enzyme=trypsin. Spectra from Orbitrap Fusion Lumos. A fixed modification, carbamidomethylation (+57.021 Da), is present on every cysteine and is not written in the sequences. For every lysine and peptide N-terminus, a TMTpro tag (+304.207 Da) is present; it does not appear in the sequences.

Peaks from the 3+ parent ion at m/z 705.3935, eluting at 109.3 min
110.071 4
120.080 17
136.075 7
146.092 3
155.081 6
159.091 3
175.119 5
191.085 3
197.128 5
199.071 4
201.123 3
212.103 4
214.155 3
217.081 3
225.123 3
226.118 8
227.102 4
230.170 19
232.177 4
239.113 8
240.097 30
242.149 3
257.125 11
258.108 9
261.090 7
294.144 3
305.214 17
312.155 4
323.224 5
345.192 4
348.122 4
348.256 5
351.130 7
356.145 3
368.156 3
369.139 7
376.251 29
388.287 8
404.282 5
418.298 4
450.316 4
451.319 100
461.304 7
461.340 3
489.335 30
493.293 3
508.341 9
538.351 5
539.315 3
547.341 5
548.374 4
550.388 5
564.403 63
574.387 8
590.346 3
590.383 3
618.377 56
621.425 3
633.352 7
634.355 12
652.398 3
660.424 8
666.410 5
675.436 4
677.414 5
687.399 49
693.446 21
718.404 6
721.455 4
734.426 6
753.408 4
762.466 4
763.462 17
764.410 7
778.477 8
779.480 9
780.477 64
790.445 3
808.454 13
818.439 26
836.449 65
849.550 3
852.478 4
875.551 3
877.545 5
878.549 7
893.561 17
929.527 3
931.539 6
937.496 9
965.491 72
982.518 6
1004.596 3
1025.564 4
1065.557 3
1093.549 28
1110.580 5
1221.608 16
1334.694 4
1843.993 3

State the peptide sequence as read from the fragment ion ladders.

The 3+ precursor ion, m/z 705.3935, has neutral mass 2113.159 Da.

y ladder (C-terminus first), start = water + proton (19.018):
y1 451.319: +432.301 = K(+304.21)
y2 564.403: +113.084 = L/I
y3 693.446: +129.043 = E
y4 780.477: +87.031 = S
y5 893.561: +113.084 = L/I
Whole peptide (MH+) minus the last y ion: 1220.60 = an unassigned stretch

The b-ion series, read from the N-terminus, with a start of 1.007 (one proton):
b1 376.251: +375.244 = A with the terminal +304.21
b2 489.335: +113.084 = L/I
b3 618.377: +129.042 = E
b5 836.449: +218.072 = a gap (could be A + M(+15.99), or M + S, in either order)
b6 965.491: +129.042 = E
b7 1093.549: +128.058 = Q
b8 1221.608: +128.059 = Q
b9 1334.694: +113.086 = L/I

Sequence with mass gaps: ALE<gap 218.072>EQQLSELK. Each L may be isoleucine.

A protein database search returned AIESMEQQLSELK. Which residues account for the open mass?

Gap 218.072 -> SM (218.073)
The whole peptide comes to 2113.159 Da, against 2113.159 measured.

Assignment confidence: 99%
Fragment annotation: 451.319 is y1; 965.491 is b6; 836.449 is b5; 780.477 is y4; 564.403 is y2; 618.377 is b3; 687.399 is b4-H2O; 240.097 is int(EQ-H2O); 489.335 is b2; 376.251 is b1; 1093.549 is b7; 818.439 is b5-H2O; 693.446 is y3; 893.561 is y5; 305.214 is tag ion; 1221.608 is b8; 808.454 is a5; 257.125 is int(QQ); 258.108 is int(EQ); 937.496 is a6; 261.090 is int(ME); 348.256 is a1; 675.436 is y3-H2O; 762.466 is y4-H2O; 1334.694 is b9; 348.122 is int(ESM); 199.071 is int(ES-H2O); 590.383 is a3; 461.340 is a2; 217.081 is int(ES); 214.155 is int(QL-CO); 1065.557 is a7; 201.123 is int(LS); 242.149 is int(QL); 1004.596 is y6-NH3; 875.551 is y5-H2O